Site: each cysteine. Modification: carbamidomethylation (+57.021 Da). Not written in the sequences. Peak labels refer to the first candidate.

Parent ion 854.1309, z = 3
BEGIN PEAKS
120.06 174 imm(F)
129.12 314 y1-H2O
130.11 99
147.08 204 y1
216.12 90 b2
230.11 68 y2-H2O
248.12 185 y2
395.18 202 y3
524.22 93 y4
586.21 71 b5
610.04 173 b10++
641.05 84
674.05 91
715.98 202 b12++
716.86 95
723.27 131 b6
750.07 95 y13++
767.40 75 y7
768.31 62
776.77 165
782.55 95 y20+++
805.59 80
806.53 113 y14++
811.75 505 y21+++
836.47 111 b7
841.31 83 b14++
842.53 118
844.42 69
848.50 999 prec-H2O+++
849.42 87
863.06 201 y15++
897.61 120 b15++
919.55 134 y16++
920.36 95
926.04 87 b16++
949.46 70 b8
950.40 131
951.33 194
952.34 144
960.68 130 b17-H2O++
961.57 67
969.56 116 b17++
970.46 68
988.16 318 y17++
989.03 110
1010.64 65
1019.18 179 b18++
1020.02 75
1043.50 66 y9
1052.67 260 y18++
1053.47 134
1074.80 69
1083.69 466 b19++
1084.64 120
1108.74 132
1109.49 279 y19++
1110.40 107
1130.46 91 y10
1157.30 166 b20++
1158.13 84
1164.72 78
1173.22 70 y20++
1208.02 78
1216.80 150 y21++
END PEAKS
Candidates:
  KSQLEHILLRPDSYIGSVEFTK | 99%
Modifications: none | Elemental formula: C116H186N30O35 | Precursor mass error: +0.5 ppm | Matched intensity: 72% | Cleavages seen: 20 of 21 | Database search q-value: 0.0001 | From protein: DNA topoisomerase 2 (Top2, P15348) | Taxon: Drosophila melanogaster | Observed mass: 2559.371 Da

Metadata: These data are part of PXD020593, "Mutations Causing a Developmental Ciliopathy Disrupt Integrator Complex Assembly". Species listed for the study: Drosophila melanogaster and Homo sapiens. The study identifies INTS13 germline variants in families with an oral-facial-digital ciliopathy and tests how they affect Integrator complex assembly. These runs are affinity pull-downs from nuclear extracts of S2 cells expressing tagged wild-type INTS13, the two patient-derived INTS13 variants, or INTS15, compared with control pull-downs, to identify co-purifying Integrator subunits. Sample conditions: strain: S2. The digest was prepared with trypsin. The mass spectrometer used for acquisition was Orbitrap Fusion. Fragments were measured at unit resolution, so match them within 0.5 m/z.